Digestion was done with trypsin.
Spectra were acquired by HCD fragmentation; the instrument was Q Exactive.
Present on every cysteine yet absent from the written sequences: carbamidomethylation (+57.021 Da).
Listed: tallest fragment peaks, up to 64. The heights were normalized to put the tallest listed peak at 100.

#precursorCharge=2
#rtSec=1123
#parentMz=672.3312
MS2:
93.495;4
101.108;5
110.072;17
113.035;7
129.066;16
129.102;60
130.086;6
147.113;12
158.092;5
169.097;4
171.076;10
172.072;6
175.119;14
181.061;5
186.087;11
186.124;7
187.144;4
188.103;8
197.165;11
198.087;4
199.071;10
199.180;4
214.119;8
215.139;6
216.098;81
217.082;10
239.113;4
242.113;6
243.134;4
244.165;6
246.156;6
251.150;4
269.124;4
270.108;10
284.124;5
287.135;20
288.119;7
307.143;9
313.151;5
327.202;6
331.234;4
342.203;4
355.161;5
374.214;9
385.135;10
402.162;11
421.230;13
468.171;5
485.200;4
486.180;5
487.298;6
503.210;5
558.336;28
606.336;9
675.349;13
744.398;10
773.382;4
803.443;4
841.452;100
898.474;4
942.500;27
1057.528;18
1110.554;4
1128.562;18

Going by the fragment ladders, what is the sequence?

The precursor's neutral mass is 1342.648 Da, given m/z 672.3312 and charge 2+.

From the C-terminus, the y series, with water plus one proton (19.018) as its origin:
y1 175.119: +156.101 = R
y2 246.156: +71.037 = A
y3 374.214: +128.058 = Q
y4 487.298: +113.084 = L/I
y5 558.336: +71.038 = A
y? 744.398: +186.062 = maybe W, or A + D, or E + G; order not shown
y? 841.452: +97.054 = P
y? 942.500: +101.048 = T
y? 1057.528: +115.028 = D
y? 1128.562: +71.034 = A
Gap from the last y ion to MH+: 215.09 = maybe N + T, or Q + S; order not shown

Starting from a proton (1.007), the b series reads from the N-terminus:
b2 216.098: +215.091 = maybe N + T, or Q + S; order not shown
b3 287.135: +71.037 = A
b4 402.162: +115.027 = D
b5 503.210: +101.048 = T

Combined: [gap 215.091]ADTP[gap 186.062]ALQAR. These steps give only the mass of each gap. L is written for L/I.

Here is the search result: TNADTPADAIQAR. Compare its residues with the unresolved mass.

The gap of 215.091 is TN, calculated 215.091.
The gap of 186.062 is AD, calculated 186.064.
Its calculated mass is 1342.648 Da, and the precursor gives 1342.648.

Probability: 99%
Interpreted peaks: 175.119: y(1); 246.156: y(2); 374.214: y(3); 487.298: y(4); 558.336: y(5); 744.398: y(7); 841.452: y(8); 421.230: y(8)++; 942.500: y(9); 1057.528: y(10); 1128.562: y(11); 216.098: b(2); 287.135: b(3); 402.162: b(4); 503.210: b(5); 158.092: y(1)-NH3; 1110.554: y(11)-H2O; 198.087: b(2)-H2O; 199.071: b(2)-NH3; 269.124: b(3)-H2O; 270.108: b(3)-NH3; 385.135: b(4)-NH3; 485.200: b(5)-H2O; 486.180: b(5)-NH3; 188.103: a(2); 169.097: int. PA; 186.087: int. NA; 217.082: int. DT; 284.124: int. PAD; 288.119: int. ADT; 355.161: int. PADA